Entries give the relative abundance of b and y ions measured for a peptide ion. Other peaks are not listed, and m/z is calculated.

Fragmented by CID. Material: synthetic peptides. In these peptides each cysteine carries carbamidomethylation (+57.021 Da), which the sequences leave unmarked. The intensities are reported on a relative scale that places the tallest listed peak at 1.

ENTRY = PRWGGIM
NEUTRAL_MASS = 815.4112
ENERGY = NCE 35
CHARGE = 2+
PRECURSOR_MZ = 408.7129
MZ,I,assignment
150.0583,0.348,y1
254.1611,0.174,b2
263.1424,0.065,y2
320.1638,0.413,y3
334.1874,0.196,b6^2
377.1853,0.065,y4
440.2405,0.022,b3
497.2619,0.043,b4
554.2834,0.196,b5
563.2646,0.109,y5
667.3674,1.000,b6

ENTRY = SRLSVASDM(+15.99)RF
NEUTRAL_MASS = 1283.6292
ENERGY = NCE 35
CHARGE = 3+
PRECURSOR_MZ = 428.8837
MZ,I,assignment
166.0863,0.182,y1
235.1150,0.030,y3^2
272.1661,0.061,b5^2
292.6285,0.091,y4^2
307.6847,0.485,b6^2
322.1874,0.121,y2
336.1445,1.000,y5^2
351.2007,0.333,b7^2
357.2245,0.061,b3
371.6631,0.727,y6^2
408.7141,0.212,b8^2
421.1973,0.030,y7^2
444.2565,0.151,b4
469.2228,0.242,y3
543.3250,0.697,b5
560.2824,0.273,b10^2
584.2497,0.273,y4
614.3621,0.455,b6
671.2817,0.667,y5
701.3940,0.030,b7
742.3188,0.061,y6

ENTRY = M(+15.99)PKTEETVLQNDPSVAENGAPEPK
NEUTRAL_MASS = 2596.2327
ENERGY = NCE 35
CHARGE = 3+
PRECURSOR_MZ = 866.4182
MZ,I,assignment
244.1656,0.030,y2
245.0954,0.010,b2
356.6848,0.010,y7^2
373.2082,0.020,y3
466.7233,0.060,b8^2
470.2609,0.460,y4
474.2381,0.020,b4
506.2589,0.020,y10^2
523.2654,0.060,b9^2
541.2980,0.080,y5
587.2946,0.210,b10^2
598.3195,0.720,y6
603.2807,0.040,b5
644.3161,0.150,b11^2
655.8148,0.060,y13^2
701.8296,1.000,b12^2
712.3624,0.220,y7
732.3232,0.080,b6
750.3560,0.120,b13^2
776.8655,0.310,y15^2
793.8719,0.150,b14^2
833.3710,0.380,b7
841.4050,0.310,y8
843.4062,0.430,b15^2
878.9247,0.040,b16^2
882.9418,0.030,y17^2
912.4421,0.450,y9
932.4393,0.350,b8
933.4656,0.180,y18^2
943.4460,0.190,b17^2
997.9869,0.040,y19^2
1000.4675,0.110,b18^2
1011.5106,0.140,y10
1028.9783,0.070,b19^2
1045.5234,0.220,b9
1062.5082,0.020,y20^2
1064.4968,0.920,b20^2
1098.5426,0.080,y11
1113.0321,0.060,y21^2
1173.5820,0.120,b10
1177.0795,0.030,y22^2
1177.5444,0.540,b22^2
1195.5953,0.590,y12
1226.0708,0.030,b23^2
1287.6249,0.050,b11
1310.6223,0.160,y13
1402.6519,0.290,b12
1424.6652,0.110,y14
1552.7238,0.030,y15
1586.7367,0.010,b14